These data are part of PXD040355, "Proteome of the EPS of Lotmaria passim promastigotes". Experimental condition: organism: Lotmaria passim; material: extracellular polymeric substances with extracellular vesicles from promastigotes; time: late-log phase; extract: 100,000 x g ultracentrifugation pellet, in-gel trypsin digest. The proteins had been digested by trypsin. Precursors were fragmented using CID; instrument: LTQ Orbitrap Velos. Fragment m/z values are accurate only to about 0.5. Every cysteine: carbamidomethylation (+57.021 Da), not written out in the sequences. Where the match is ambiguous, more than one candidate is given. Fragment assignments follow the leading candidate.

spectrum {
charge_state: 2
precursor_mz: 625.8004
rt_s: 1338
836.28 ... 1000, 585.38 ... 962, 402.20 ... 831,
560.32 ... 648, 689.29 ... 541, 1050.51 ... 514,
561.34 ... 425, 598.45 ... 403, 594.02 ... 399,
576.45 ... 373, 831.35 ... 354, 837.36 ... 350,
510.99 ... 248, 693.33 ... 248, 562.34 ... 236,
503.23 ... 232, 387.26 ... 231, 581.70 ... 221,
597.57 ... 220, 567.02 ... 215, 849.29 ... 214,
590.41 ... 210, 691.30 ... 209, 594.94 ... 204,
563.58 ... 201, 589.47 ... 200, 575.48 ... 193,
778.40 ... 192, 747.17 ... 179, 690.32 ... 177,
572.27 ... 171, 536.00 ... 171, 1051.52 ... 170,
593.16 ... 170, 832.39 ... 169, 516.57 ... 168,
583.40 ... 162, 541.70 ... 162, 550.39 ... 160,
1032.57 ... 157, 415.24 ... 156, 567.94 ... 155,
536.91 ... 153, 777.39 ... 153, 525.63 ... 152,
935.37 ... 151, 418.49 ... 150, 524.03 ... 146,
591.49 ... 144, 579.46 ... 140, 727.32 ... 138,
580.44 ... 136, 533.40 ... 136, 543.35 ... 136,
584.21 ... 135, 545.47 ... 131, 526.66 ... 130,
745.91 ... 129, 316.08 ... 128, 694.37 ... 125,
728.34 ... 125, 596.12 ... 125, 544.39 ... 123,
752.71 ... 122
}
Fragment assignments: [(402.20, "y4"), (503.23, "y5"), (560.32, "y6"), (689.29, "y7"), (836.28, "y8"), (935.37, "y9"), (1050.51, "y10"), (576.45, "y11^2"), (316.08, "b3"), (415.24, "b4"), (691.30, "b6"), (849.29, "b8"), (831.35, "b8-H2O"), (387.26, "a4"), (690.32, "y7 13C"), (832.39, "b8-H2O 13C"), (837.36, "y8 13C"), (1051.52, "y10 13C")]
Proposed peptide: VTDVM[+15.9949]EGTPASK (near certain, 99%)
Elemental formula: C51H87N13O21S | Monoisotopic mass: 1249.5860 Da | Precursor error: +0.2 ppm | Intensity explained: 41% | Bonds covered: 8 of 11 | Order not shown by the fragments: P9-K12